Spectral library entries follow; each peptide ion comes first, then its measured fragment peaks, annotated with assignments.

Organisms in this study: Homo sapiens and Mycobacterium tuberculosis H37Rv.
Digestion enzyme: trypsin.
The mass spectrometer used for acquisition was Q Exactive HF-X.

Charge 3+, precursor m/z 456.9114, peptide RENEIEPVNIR
m_z = 101.071; ab = 27
m_z = 102.055; ab = 117; annotation = immonium E
m_z = 104.053; ab = 34
m_z = 110.072; ab = 331
m_z = 120.081; ab = 70
m_z = 129.102; ab = 75
m_z = 133.061; ab = 29
m_z = 136.076; ab = 97
m_z = 145.097; ab = 26
m_z = 147.076; ab = 53
m_z = 147.113; ab = 45
m_z = 156.077; ab = 52
m_z = 157.133; ab = 98
m_z = 159.113; ab = 29
m_z = 169.133; ab = 31
m_z = 173.129; ab = 26
m_z = 175.119; ab = 158; annotation = y1
m_z = 181.097; ab = 40
m_z = 185.129; ab = 48
m_z = 197.128; ab = 39
m_z = 199.181; ab = 999
m_z = 201.123; ab = 33
m_z = 227.175; ab = 339
m_z = 235.118; ab = 66
m_z = 244.129; ab = 410
m_z = 273.134; ab = 41
m_z = 274.188; ab = 27
m_z = 298.213; ab = 46
m_z = 299.688; ab = 89; annotation = y5^2
m_z = 301.129; ab = 37
m_z = 363.178; ab = 68
m_z = 372.166; ab = 87
m_z = 381.188; ab = 107
m_z = 398.181; ab = 27
m_z = 400.194; ab = 33; annotation = b3
m_z = 402.246; ab = 57; annotation = y3
m_z = 415.208; ab = 285
m_z = 425.227; ab = 33
m_z = 430.276; ab = 46
m_z = 440.227; ab = 79
m_z = 443.204; ab = 567
m_z = 501.242; ab = 59; annotation = a4
m_z = 501.315; ab = 41; annotation = y4
m_z = 524.284; ab = 59
m_z = 525.268; ab = 44
m_z = 528.292; ab = 67
m_z = 529.237; ab = 321; annotation = b4
m_z = 540.254; ab = 29
m_z = 544.252; ab = 57
m_z = 556.287; ab = 111
m_z = 558.082; ab = 27
m_z = 598.367; ab = 285; annotation = y5
m_z = 614.324; ab = 34; annotation = a5
m_z = 615.288; ab = 164
m_z = 637.365; ab = 52
m_z = 642.323; ab = 75; annotation = b5
m_z = 664.345; ab = 40
m_z = 686.326; ab = 804
m_z = 709.402; ab = 32; annotation = y6-18
m_z = 727.411; ab = 57; annotation = y6
m_z = 728.343; ab = 39
m_z = 743.372; ab = 32; annotation = a6
m_z = 771.365; ab = 48; annotation = b6
m_z = 799.415; ab = 241
Reliability: 0.99

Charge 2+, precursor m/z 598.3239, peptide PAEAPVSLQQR
m_z = 101.071; ab = 32; annotation = immonium Q
m_z = 102.055; ab = 48; annotation = immonium E
m_z = 110.071; ab = 63
m_z = 113.071; ab = 20
m_z = 113.758; ab = 23
m_z = 120.081; ab = 42
m_z = 129.066; ab = 24
m_z = 129.102; ab = 47
m_z = 133.061; ab = 37
m_z = 136.076; ab = 133
m_z = 141.102; ab = 324; annotation = a2
m_z = 143.118; ab = 22
m_z = 144.080; ab = 34
m_z = 147.113; ab = 28
m_z = 158.092; ab = 21; annotation = y1-17
m_z = 159.113; ab = 25
m_z = 169.097; ab = 489; annotation = b2
m_z = 169.133; ab = 59; annotation = internal PV-28
m_z = 173.129; ab = 27; annotation = internal SL-28
m_z = 175.119; ab = 97; annotation = y1
m_z = 185.092; ab = 21
m_z = 197.128; ab = 35; annotation = internal PV
m_z = 201.087; ab = 75; annotation = internal AE
m_z = 201.123; ab = 29; annotation = internal SL
m_z = 215.837; ab = 25
m_z = 229.118; ab = 21
m_z = 233.131; ab = 49
m_z = 240.134; ab = 25
m_z = 261.126; ab = 29
m_z = 262.151; ab = 21
m_z = 265.119; ab = 53
m_z = 270.145; ab = 46; annotation = a3
m_z = 272.124; ab = 83; annotation = internal AEA
m_z = 293.113; ab = 37
m_z = 298.139; ab = 390; annotation = b3
m_z = 312.119; ab = 26
m_z = 315.203; ab = 24
m_z = 341.181; ab = 66; annotation = a4
m_z = 369.152; ab = 19
m_z = 369.177; ab = 238; annotation = b4
m_z = 414.211; ab = 21; annotation = y3-17
m_z = 414.239; ab = 75; annotation = y7^2
m_z = 431.237; ab = 26; annotation = y3
m_z = 449.760; ab = 28; annotation = y8^2
m_z = 526.247; ab = 19
m_z = 544.322; ab = 27; annotation = y4
m_z = 582.453; ab = 19
m_z = 596.276; ab = 19
m_z = 631.353; ab = 145; annotation = y5
m_z = 661.361; ab = 22
m_z = 730.420; ab = 47; annotation = y6
m_z = 751.347; ab = 49
m_z = 774.449; ab = 40
m_z = 803.366; ab = 28
m_z = 809.460; ab = 21; annotation = y7-18
m_z = 810.448; ab = 35; annotation = y7-17
m_z = 827.473; ab = 999; annotation = y7
m_z = 895.418; ab = 24
m_z = 898.509; ab = 296; annotation = y8
m_z = 909.466; ab = 20
m_z = 1009.545; ab = 34; annotation = y9-18
m_z = 1027.552; ab = 302; annotation = y9
m_z = 1098.587; ab = 213; annotation = y10
m_z = 1134.112; ab = 20
Reliability: 0.99

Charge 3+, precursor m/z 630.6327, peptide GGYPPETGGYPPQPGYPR
m_z = 100.769; ab = 45
m_z = 101.071; ab = 84; annotation = immonium Q
m_z = 102.055; ab = 47; annotation = immonium E
m_z = 110.071; ab = 149
m_z = 115.087; ab = 83
m_z = 120.081; ab = 95
m_z = 129.102; ab = 130
m_z = 130.086; ab = 61
m_z = 133.061; ab = 98
m_z = 136.076; ab = 772; annotation = immonium Y
m_z = 147.113; ab = 109
m_z = 155.082; ab = 83; annotation = internal PG
m_z = 169.133; ab = 70
m_z = 175.119; ab = 160; annotation = y1
m_z = 185.164; ab = 47
m_z = 195.113; ab = 82; annotation = internal PP
m_z = 197.129; ab = 144
m_z = 199.107; ab = 42; annotation = internal PE-28
m_z = 201.124; ab = 71
m_z = 212.139; ab = 197
m_z = 226.118; ab = 134; annotation = internal PQ
m_z = 227.102; ab = 44; annotation = internal PE
m_z = 251.149; ab = 41
m_z = 255.145; ab = 133; annotation = y2-17
m_z = 272.172; ab = 98; annotation = y2
m_z = 278.113; ab = 77; annotation = b3
m_z = 288.203; ab = 45
m_z = 295.142; ab = 44
m_z = 295.158; ab = 219; annotation = y5^2
m_z = 295.175; ab = 61
m_z = 296.197; ab = 104
m_z = 306.159; ab = 49
m_z = 323.171; ab = 258; annotation = internal PPQ
m_z = 324.155; ab = 124; annotation = internal PPE
m_z = 336.155; ab = 522
m_z = 347.171; ab = 49; annotation = a4
m_z = 375.167; ab = 53; annotation = b4
m_z = 400.184; ab = 88
m_z = 408.215; ab = 54
m_z = 425.202; ab = 85; annotation = internal PPET
m_z = 435.231; ab = 41; annotation = y3
m_z = 456.240; ab = 514; annotation = y8^2
m_z = 482.226; ab = 51; annotation = internal PPETG
m_z = 492.256; ab = 143; annotation = y4
m_z = 539.246; ab = 91; annotation = internal PPETGG
m_z = 546.264; ab = 53
m_z = 556.270; ab = 63
m_z = 577.261; ab = 48
m_z = 589.308; ab = 999; annotation = y5
m_z = 617.299; ab = 71
m_z = 674.310; ab = 89; annotation = a7
m_z = 700.347; ab = 45; annotation = y6-17
m_z = 702.309; ab = 400; annotation = b7
m_z = 717.365; ab = 60; annotation = y6
m_z = 806.896; ab = 101; annotation = y15^2
m_z = 814.420; ab = 362; annotation = y7
m_z = 816.349; ab = 68; annotation = b9
m_z = 911.476; ab = 234; annotation = y8
m_z = 951.416; ab = 78; annotation = a10
m_z = 961.403; ab = 59; annotation = b10-18
m_z = 979.421; ab = 200; annotation = b10
m_z = 1024.477; ab = 67
m_z = 1112.927; ab = 55
m_z = 1876.277; ab = 50
Reliability: 0.99